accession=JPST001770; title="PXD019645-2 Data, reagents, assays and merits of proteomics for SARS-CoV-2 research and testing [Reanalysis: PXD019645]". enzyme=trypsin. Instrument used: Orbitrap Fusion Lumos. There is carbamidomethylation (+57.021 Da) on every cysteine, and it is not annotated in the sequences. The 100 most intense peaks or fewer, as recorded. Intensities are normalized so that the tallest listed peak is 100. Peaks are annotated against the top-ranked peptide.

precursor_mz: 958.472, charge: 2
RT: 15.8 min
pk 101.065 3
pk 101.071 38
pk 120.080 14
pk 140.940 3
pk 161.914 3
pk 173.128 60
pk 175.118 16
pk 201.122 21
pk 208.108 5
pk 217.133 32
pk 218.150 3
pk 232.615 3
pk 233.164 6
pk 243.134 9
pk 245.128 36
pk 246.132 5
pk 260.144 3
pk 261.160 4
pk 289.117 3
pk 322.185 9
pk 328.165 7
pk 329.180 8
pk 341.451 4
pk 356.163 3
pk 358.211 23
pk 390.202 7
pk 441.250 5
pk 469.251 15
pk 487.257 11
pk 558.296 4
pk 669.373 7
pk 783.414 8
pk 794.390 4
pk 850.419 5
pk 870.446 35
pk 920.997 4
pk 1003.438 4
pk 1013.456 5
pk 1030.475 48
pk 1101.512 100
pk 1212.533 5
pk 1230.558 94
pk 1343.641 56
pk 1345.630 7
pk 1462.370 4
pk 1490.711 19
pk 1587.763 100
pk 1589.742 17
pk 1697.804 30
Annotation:
175.118: y1+
322.185: y2+
469.251: y3+
669.373: y5+
783.414: y6+
870.446: y7+
1030.475: y8+
1101.512: y9+
1230.558: y10+
1343.641: y11+
1490.711: y12+
1587.763: y13+
794.390: y13++
201.122: b2+
329.180: b3+
1013.456: y8-NH3+
1212.533: y10-H2O+
1697.804: y14-H2O+
173.128: a2+
217.133: internal PF-CO
233.164: internal FL-CO
243.134: internal LE
245.128: internal PF
261.160: internal FL
358.211: internal PFL
390.202: internal FLE
487.257: internal PFLE
101.071: Q immonium
120.080: F immonium
246.132: internal PF isotope
Candidates, best first:
#1 SLQPFLEACSNSLFFR, 0.99
Molecular formula: C87H130N22O25S
Intensity explained: 90%
Bonds covered: 13 of 15
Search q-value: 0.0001
Neutral mass: 1914.929 Da